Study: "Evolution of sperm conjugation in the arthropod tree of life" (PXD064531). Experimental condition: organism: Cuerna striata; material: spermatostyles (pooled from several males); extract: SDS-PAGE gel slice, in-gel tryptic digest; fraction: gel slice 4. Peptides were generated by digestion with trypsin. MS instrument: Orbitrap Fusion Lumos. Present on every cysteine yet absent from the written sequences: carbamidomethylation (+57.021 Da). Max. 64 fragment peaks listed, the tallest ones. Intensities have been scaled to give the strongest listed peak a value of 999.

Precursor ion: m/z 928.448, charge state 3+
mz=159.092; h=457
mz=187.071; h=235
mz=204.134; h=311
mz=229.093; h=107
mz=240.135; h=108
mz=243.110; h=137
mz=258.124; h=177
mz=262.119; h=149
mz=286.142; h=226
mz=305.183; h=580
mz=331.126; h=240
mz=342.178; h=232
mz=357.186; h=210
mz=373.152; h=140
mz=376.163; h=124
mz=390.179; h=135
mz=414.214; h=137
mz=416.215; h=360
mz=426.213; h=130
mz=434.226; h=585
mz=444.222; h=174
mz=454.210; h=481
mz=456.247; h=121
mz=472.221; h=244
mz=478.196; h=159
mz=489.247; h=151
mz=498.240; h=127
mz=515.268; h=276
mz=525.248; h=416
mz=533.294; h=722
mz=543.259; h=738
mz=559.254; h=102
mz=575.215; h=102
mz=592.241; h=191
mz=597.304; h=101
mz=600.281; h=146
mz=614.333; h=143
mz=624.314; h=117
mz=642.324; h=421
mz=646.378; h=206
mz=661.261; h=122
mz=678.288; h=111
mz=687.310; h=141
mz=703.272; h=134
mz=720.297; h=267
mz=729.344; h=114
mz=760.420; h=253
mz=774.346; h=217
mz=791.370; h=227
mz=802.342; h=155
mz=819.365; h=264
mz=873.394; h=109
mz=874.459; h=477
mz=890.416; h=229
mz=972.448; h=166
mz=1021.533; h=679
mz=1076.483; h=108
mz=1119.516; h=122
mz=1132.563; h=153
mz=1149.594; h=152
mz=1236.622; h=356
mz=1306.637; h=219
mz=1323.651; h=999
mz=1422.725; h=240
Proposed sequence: EGVWAVSDQFNQVSSQFNNIVETGK
Chance of being right: 99%
Formula: C122H183N33O42; Intensity explained: 76%; Bond coverage: 19 of 24; Measured neutral mass: 2782.322 Da; Stretches of unproven order: E1-G2, S7-Q9, N11-Q12, G24-K25
Peak annotations: y2 at 204.134, y3 at 305.183, y4 at 434.226, y5 at 533.294, y6 at 646.378, y7 at 760.420, y8 at 874.459, y9 at 1021.533, y10 at 1149.594, y11 at 1236.622, y12 at 1323.651, y13 at 1422.725, b2 at 187.071, b3 at 286.142, b4 at 472.221, b5 at 543.259, b6 at 642.324, b9 at 972.448, b10 at 1119.516, y4-H2O at 416.215, y10-NH3 at 1132.563, y12-NH3 at 1306.637, b4-H2O at 454.210, b5-H2O at 525.248, b6-H2O at 624.314, a4 at 444.222, a6 at 614.333, int. NN at 229.093, int. NQ at 243.110, int. WA at 258.124, int. FN at 262.119, int. SDQ at 331.126, int. NQV at 342.178, int. FNN at 376.163, int. QFN at 390.179, int. GVWA at 414.214, int. NIVE at 456.247, int. SDQF at 478.196, int. FNQV at 489.247, imm(W) at 159.092